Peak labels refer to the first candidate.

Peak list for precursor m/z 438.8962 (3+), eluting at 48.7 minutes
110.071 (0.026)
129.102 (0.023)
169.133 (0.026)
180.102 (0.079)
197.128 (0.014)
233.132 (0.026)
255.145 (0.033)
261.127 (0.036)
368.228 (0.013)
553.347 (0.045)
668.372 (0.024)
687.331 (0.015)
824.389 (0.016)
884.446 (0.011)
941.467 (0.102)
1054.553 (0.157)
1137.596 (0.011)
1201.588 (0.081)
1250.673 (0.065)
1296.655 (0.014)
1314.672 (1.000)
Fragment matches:
imm H: 110.071
b2-CH4SO: 197.128
a2: 233.132
y2: 255.145
b2: 261.127
y3: 368.228
y5: 553.347
y6: 668.372
y8: 884.446
y9: 941.467
y10: 1054.553
y11-CH4SO: 1137.596
y11: 1201.588
precursor: 1314.672
What it could be:
1. IM(ox)IGSEDGKIHV - 99%
PTMs: oxidation on M2 | Calculated monoisotopic mass: 1313.6649 Da | Precursor error: +1.4 ppm | Matched intensity: 87% | Bond coverage: 8 of 11 | Source protein: WD repeat-containing protein 82 (WDR82, Q6UXN9) | Position in protein: 254-265 | Species: Homo sapiens | Precursor neutral mass: 1313.667 Da | Order taken from the database: S5-E6, G8-K9, H11-V12

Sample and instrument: The sample was obtained from Homo sapiens. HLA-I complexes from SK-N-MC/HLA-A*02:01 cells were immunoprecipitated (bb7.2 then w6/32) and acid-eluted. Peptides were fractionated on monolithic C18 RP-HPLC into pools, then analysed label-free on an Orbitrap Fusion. Sample details: run type: fraction series; strain: SK-N-MC expressing HLA-A*02:01; material: cells; health: Ewing sarcoma; treatment: untreated; extract: HLA class I peptides (bb7.2 immunoprecipitation); fraction: 10. The peptides went into the measurement without being digested by a protease. Which instrument? Orbitrap Fusion.